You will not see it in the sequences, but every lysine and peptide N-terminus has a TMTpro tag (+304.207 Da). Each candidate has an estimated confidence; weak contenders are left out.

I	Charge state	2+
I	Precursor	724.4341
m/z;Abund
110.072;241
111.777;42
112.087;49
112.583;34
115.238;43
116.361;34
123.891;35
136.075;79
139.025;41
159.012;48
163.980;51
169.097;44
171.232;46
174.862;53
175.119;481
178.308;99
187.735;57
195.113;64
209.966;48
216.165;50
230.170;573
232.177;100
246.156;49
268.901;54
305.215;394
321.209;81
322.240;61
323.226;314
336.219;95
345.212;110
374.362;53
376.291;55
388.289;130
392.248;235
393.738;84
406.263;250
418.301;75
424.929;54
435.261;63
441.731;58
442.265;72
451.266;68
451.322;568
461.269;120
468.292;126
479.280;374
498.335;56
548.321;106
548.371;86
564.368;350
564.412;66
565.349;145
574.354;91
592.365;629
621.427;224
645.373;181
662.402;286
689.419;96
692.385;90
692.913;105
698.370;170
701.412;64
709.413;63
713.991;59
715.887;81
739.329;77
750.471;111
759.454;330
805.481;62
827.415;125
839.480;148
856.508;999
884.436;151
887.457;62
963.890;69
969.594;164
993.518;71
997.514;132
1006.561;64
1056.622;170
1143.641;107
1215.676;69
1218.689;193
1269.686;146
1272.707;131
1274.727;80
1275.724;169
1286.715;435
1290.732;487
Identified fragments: 175.119 (y_1 +R), 468.292 (y_4 +PPV), 565.349 (y_5 +P), 662.402 (y_6 +P), 759.454 (y_7 +P), 856.508 (y_8 +P), 969.594 (y_9 +L), 1056.622 (y_10 +S), 392.248 (b_1 +S), 479.280 (b_2 +S), 592.365 (b_3 +L), 689.419 (b_4 +P), 451.266 (y_4-NH3), 548.321 (y_5-NH3), 645.373 (y_6-NH3), 839.480 (y_8-NH3), 461.269 (b_2-H2O), 574.354 (b_3-H2O), 564.368 (a_3), 112.087 (imm R-NH3), 305.215 (intact tag)
Possible sequences:
  SSLPPPPPPVR, near certain
Mods: only the fixed ones; Monoisotopic mass: 1446.8519 Da; Precursor mass error: +1.2 ppm; Bond coverage: 8 of 10; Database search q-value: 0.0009; Protein match: Amyloid beta A4 precursor protein-binding family B member 1-interacting protein (Apbb1ip, Q8R5A3); Order taken from the database: P8-V10

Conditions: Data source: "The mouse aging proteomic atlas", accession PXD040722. Origin (species): Mus musculus. The sample: strain: C57BL/6J; genotype: wild type; mixed in run: ages 6, 15, 24 and 30 months. Peptides were produced with trypsin as the protease. The mass spectrometer used for acquisition was Orbitrap Fusion Lumos.